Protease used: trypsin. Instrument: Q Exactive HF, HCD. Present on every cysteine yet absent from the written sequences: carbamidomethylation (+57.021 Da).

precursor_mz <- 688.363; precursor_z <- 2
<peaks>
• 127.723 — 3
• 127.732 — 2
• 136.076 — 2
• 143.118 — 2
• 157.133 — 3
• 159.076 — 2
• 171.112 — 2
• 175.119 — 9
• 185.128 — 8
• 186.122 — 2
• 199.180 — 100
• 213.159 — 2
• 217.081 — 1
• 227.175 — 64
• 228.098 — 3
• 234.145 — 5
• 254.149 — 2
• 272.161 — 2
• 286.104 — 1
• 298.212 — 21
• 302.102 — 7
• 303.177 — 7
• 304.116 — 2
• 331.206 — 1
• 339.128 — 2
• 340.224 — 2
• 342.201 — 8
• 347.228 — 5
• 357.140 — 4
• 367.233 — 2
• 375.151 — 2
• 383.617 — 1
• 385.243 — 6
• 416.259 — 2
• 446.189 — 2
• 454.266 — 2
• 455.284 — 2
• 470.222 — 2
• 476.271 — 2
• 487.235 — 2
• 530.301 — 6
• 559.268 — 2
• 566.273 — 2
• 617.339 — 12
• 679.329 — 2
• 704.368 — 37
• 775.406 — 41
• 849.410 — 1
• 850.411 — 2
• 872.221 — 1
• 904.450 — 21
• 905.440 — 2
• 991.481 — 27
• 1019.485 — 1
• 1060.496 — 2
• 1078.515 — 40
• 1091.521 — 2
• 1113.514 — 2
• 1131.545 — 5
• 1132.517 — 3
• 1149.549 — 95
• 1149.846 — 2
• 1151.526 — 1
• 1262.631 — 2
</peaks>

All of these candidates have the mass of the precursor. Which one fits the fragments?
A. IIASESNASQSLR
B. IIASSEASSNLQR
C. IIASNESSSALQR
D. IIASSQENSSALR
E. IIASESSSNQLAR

Final answer: B, IIASSEASSNLQR. b and y ions matched: 9 for A, 15 for B, 10 for C, 9 for D and 9 for E.

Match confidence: 0.99
Interpreted peaks: 157.133 is IA-CO internal, 159.076 is AS internal, 175.119 is y_1, 185.128 is IA internal, 199.180 is a_2, 217.081 is SE internal, 227.175 is b_2, 254.149 is IAS-H2O internal, 272.161 is IAS internal, 286.104 is SSE-H2O internal, 298.212 is b_3, 303.177 is y_2, 304.116 is SSE internal, 367.233 is b_4-H2O, 375.151 is ASSE internal, 385.243 is b_4, 416.259 is y_3, 454.266 is b_5-H2O, 487.235 is y_9-H2O²⁺, 530.301 is y_4, 566.273 is y_11-H2O²⁺, 617.339 is y_5, 704.368 is y_6, 775.406 is y_7, 904.450 is y_8, 991.481 is y_9, 1060.496 is y_10-H2O, 1078.515 is y_10, 1131.545 is y_11-H2O, 1132.517 is y_11-NH3, 1149.549 is y_11, 1262.631 is y_12